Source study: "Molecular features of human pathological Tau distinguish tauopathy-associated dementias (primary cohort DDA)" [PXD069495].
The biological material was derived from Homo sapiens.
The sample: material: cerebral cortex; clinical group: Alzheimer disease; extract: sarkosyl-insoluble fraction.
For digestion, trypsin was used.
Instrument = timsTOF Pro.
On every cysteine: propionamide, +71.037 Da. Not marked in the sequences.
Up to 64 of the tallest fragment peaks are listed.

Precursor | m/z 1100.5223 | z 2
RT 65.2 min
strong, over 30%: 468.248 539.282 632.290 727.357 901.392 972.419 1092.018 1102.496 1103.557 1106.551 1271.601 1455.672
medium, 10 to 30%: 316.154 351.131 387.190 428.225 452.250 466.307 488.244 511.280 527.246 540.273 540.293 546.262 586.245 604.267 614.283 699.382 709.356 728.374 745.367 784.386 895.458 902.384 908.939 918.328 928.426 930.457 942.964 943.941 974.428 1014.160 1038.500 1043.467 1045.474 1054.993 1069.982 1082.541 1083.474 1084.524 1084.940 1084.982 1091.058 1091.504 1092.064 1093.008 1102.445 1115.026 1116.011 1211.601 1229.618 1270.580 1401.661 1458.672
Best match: TDVATGSLGQGLGAACGMAYTGK [near certain, 99%]
Modified residues: only the fixed ones
Chemical formula: C91H150N26O33S2
Theoretical neutral mass: 2199.0300 Da
Error: +0.0 ppm
Cleavages seen: 12 of 22
Protein: Transketolase (TKT, P29401)
Position in protein: 118-140
Organism: Homo sapiens
Neutral mass: 2199.030 Da
Peptide ends: one end was not made by the enzyme
Peaks accounted for:
  316.154 b3+
  387.190 b4+
  468.248 y4+
  488.244 b5+
  527.246 b6-H2O+
  539.282 y5+
  614.283 b7-H2O+
  632.290 b7+
  727.357 y7+
  745.367 b8+
  784.386 b9-H2O+
  901.392 y8+
  930.457 b10+
  942.964 y20++
  972.419 y9+
  1043.467 y10+
  1082.541 b12-H2O+
  1083.474 y11-NH3+
  1091.504 prec-H2O++
  1092.018 prec-NH3++
  1211.601 b14-NH3+
  1270.580 y13+
  1455.672 y15+